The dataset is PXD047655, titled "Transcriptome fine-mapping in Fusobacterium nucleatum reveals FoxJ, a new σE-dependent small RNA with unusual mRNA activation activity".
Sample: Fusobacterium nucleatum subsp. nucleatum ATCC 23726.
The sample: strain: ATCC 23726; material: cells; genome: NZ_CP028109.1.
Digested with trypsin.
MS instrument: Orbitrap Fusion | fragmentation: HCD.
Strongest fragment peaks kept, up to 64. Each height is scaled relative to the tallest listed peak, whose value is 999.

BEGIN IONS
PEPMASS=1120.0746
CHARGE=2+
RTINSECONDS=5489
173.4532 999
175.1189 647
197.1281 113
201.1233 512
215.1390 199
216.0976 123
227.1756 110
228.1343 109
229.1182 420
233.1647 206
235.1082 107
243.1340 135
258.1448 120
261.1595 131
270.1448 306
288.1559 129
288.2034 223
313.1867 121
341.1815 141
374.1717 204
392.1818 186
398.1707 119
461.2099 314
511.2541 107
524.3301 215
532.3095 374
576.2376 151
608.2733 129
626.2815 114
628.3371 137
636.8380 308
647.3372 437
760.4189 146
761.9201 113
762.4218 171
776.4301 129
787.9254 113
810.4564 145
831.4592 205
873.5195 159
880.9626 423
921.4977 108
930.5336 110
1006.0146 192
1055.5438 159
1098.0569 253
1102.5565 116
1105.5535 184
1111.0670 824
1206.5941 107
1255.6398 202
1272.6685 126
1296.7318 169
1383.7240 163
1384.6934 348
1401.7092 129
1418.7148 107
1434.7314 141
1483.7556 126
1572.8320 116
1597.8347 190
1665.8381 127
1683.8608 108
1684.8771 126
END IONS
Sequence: EVYFSLVESTQENTAPLRR
Reliability: high
Competing matches: none
Theoretical neutral mass: 2238.1281 Da
Precursor error: +2.9 ppm
Share of listed intensity explained: 43%
Cleavages seen: 7 of 18
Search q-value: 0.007
Protein: Oligopeptidase F (pepF, D5REC7)
Position in protein: 265-283
Taxon: Fusobacterium nucleatum
Neutral mass: 2238.135 Da
Order taken from the database: F4-S5, L6-V7, S9-R18
Ions assigned:
y(1)	175.1189
a(2)	201.1233
b(2)	229.1182
int TAP	270.1448
b(3)-H2O	374.1717
b(3)	392.1818
int YFS	398.1707
int YFSL	511.2541
y(4)-NH3	524.3301
b(5)-H2O	608.2733
b(5)	626.2815
y(11)++	636.8380
y(7)-NH3	810.4564
y(17)++	1006.0146
y(18)++	1055.5438
precursor-H2O++	1111.0670
y(11)-NH3	1255.6398
y(11)	1272.6685
y(12)-NH3	1384.6934
y(12)	1401.7092
y(13)-NH3	1483.7556
y(15)-NH3	1683.8608
y(15)-NH3 isotope	1684.8771